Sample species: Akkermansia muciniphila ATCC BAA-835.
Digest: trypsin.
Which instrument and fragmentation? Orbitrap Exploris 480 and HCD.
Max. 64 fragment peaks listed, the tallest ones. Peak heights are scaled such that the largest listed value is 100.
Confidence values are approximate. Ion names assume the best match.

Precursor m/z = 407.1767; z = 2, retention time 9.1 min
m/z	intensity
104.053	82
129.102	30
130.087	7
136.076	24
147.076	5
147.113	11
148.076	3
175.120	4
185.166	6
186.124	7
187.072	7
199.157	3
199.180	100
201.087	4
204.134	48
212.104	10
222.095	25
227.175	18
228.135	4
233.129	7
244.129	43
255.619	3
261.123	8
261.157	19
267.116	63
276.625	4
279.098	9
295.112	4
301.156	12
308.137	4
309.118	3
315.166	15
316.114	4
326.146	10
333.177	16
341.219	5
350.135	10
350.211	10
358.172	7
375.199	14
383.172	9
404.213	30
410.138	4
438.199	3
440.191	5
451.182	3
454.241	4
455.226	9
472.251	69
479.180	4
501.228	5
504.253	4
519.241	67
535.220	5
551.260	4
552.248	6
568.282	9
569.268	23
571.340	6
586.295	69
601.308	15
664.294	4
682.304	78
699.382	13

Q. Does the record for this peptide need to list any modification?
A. No modification to report.

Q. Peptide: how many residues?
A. Number of residues: 7.

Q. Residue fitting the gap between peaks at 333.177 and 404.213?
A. Between the peaks lies a gap of 71.036, matching alanine (A), for which the residue mass is 71.037.

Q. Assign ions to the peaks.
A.
ion	m/z
Imm-M	104.053
y1-H2O	129.102
y1-NH3	130.087
Imm-Y	136.076
y1	147.113
y2-H2O	186.124
internal-DA	187.072
internal-AE	201.087
y2	204.134
a2	267.116
internal-YD	279.098
b2	295.112
y3-H2O	315.166
internal-DAE	316.114
y3	333.177
internal-YDA	350.135
y4	404.213
b3	410.138
internal-YDAE	479.180
y5-H2O	501.228
y5	519.241
y6-H2O	664.294
y6	682.304

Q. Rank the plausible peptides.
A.
  MYDAEGK (confidence 99%)
Probably co-isolated: LINPNNK, 2+, precursor 406.74. Ions: b2 227.175, y2 261.157, b3 341.219, y3 375.199, y4 472.251, y5 586.295, y6 699.382